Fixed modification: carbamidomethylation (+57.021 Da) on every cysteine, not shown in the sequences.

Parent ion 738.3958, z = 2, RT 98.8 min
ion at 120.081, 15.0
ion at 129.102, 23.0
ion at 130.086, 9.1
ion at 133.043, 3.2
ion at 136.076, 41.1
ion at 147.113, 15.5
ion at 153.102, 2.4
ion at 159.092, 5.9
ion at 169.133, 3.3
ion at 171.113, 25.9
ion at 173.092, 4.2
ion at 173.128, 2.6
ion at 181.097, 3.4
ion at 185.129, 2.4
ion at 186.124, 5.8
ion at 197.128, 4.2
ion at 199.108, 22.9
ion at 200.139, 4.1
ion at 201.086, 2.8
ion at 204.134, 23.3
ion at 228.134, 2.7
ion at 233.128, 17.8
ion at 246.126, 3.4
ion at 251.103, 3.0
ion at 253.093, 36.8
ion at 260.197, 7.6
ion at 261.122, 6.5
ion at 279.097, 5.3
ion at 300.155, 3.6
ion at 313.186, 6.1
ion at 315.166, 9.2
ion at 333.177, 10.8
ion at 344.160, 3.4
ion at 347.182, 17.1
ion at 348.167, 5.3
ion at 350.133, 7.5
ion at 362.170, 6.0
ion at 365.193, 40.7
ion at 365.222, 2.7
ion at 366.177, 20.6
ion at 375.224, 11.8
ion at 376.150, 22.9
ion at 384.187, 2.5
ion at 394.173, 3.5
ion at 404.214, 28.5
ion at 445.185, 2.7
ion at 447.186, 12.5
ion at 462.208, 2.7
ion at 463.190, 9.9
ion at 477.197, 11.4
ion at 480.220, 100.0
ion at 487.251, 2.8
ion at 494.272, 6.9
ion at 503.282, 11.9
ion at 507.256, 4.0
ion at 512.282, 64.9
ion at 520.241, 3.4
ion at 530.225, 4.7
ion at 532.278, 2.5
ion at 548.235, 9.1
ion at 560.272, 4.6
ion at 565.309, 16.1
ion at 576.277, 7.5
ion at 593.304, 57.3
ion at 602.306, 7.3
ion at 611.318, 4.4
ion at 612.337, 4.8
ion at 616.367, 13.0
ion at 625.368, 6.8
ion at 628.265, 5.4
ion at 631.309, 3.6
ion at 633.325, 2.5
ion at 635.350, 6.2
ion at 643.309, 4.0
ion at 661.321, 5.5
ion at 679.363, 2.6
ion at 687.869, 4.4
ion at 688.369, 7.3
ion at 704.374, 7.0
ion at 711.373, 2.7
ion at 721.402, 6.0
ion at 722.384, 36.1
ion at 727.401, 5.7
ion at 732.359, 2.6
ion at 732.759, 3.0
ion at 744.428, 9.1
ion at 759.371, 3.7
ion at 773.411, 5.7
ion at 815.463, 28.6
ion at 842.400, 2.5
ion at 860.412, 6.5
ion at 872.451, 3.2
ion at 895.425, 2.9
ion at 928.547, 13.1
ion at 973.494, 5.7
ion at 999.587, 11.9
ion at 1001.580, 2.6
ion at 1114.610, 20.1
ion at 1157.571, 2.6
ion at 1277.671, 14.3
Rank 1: TPYDALAQLVAEGK
Probability: 90%
PTMs: none
Molecular formula: C66H106N16O22
Calculated mass: 1474.7668 Da
Mass error: +7.0 ppm
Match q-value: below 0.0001
From protein: Serine/arginine repetitive matrix protein 1-like (LOC113503657, A0A7E5WMZ1)
Precursor neutral mass: 1474.777 Da
Peak identities: immonium Y 136.076, y8 815.463, y4 404.214, a2 171.113, y2 204.134, y1-H2O 129.102, b2 199.108, int(PYD) 376.150, y11 1114.610, y1 147.113, y12 1277.671, y9 928.547, y6 616.367, int(PYDA) 447.186, y10 999.587, y5 503.282, b4 477.197, y3 333.177, y3-H2O 315.166, y1-NH3 130.086, y7 744.428, b5 548.235, int(YDA) 350.133, y13²⁺+i 688.369, b8 860.412, int(LAQ) 313.186, b3 362.170, y2-H2O 186.124, b9 973.494, y7-NH3 727.401, b6 661.321, b5-H2O 530.225, int(PYDAL) 560.272, y13²⁺ 687.869, b6-H2O 643.309, int(DAL) 300.155, int(PYDALA) 631.309, b2-H2O 181.097, b3-H2O 344.160, a5 520.241, b7 732.359, b8-H2O 842.400, a6 633.325

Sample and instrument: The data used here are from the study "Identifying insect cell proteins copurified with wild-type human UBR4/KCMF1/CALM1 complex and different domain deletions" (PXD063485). The sample originates from Trichoplusia ni. Recorded for this sample: strain: High Five cells; material: purified recombinant human UBR4/KCMF1/CALM1 complex with copurified insect proteins; extract: HisTrap affinity and size-exclusion purification. The enzyme used for digestion was trypsin. Instrument: Orbitrap Exploris 480 (fragmentation by HCD).